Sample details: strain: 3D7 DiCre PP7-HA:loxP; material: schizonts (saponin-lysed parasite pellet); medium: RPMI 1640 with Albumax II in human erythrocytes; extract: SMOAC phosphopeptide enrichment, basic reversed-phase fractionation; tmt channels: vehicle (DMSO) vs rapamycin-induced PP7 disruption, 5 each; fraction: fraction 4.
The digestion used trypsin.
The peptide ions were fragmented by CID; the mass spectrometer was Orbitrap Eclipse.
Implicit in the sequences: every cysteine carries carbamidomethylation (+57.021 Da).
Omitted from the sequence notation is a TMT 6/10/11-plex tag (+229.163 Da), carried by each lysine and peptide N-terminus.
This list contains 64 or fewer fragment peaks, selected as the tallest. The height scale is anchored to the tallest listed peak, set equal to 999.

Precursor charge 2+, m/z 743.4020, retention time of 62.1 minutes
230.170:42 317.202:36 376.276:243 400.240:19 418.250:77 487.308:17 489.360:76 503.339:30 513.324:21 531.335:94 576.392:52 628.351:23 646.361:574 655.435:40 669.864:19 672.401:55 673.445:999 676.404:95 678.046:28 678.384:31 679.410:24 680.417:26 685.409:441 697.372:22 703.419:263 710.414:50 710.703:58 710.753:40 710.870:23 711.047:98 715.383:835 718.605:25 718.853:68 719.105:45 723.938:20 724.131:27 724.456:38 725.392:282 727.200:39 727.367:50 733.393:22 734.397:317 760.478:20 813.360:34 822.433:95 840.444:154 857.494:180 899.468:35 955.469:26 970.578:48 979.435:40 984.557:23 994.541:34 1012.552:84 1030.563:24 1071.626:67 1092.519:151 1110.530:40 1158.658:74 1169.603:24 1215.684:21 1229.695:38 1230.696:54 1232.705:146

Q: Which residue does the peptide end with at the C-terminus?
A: Lysine, written K.

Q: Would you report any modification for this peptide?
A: Yes. The peptide carries the following: phosphorylation on S5.

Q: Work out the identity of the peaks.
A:
y4 673.445
b5-H3PO4 715.383
b4 646.361
precursor-H2O^2 734.397
y1 376.276
y6-H3PO4 857.494
y5 840.444
b8-H2O 1092.519
y5-H2O 822.433
b3 531.335
b8-H3PO4 1012.552
b2 418.250
y2 489.360
y8-H3PO4 1071.626
y3 576.392
y7-H3PO4 970.578
intact tag 230.170
b8 1110.530
b7-H2O 979.435
y4-H2O 655.435
b1 317.202
b7-H3PO4 899.468
b5 813.360
a3 503.339
y6 955.469
y8 1169.603
b4-H2O 628.351
b3-H2O 513.324
b2-H2O 400.240

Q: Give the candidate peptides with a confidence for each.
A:
#1 STIDS(ph)PSIK (firm)

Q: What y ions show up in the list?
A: y1, y2, y3, y4, y5, y6 and y8.

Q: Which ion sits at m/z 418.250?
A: m/z: 418.250 | Ion: b2 | Description: the first 2 residues (ST), charge 1+